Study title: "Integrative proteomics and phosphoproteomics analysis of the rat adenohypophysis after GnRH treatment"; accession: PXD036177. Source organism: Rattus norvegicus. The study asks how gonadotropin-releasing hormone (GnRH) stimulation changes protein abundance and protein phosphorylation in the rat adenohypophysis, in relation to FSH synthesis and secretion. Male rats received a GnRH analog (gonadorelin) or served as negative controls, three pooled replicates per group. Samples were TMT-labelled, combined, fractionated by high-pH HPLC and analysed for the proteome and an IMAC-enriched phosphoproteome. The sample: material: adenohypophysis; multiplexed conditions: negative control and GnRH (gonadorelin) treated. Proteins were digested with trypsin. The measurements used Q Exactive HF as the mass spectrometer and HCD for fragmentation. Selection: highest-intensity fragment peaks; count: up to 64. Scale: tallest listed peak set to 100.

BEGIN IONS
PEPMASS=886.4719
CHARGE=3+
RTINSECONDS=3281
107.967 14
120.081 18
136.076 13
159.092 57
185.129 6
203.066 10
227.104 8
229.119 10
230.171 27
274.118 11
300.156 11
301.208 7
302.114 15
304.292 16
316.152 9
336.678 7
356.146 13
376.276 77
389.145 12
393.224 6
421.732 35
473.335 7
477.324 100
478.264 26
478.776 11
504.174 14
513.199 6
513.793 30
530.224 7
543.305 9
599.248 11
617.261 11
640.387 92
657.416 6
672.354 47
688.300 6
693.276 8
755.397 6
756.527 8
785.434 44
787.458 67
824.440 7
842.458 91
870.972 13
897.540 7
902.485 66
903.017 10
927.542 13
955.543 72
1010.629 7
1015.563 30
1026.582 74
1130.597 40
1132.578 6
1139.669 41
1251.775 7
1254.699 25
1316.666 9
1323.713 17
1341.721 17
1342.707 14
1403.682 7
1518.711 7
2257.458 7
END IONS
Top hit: (tmt)-ANQELGLALDSWDLDFYTK(tmt), confident
Chemical formula: C116[13C]8H187N25[15N]2O37
Intensity explained: 79%
Bond coverage: 17 of 18
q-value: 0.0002
Taxon: Rattus norvegicus
Identified fragments:
imm. F 120.08
imm. Y 136.08
imm. W 159.09
int(LA) 185.13
int(DS) 203.07
int(LD) 229.12
tag ion 230.17
int(SW) 274.12
int(ELG) 300.16
b1 301.21
int(WD) 302.11
int(LDS) 316.15
y1 376.28
int(DSW) 389.15
y2 477.32
int(DSWD) 504.17
int(WDLD) 530.22
b3 543.31
y3 640.39
b4 672.35
b5 785.43
y4 787.46
b6-H2O 824.44
b6 842.46
y5 902.49
a7 927.54
b7 955.54
y6 1015.56
b8 1026.58
y7 1130.60
b9 1139.67
b10 1254.70
y8 1316.67
b11-H2O 1323.71
b11 1341.72
y10 1518.71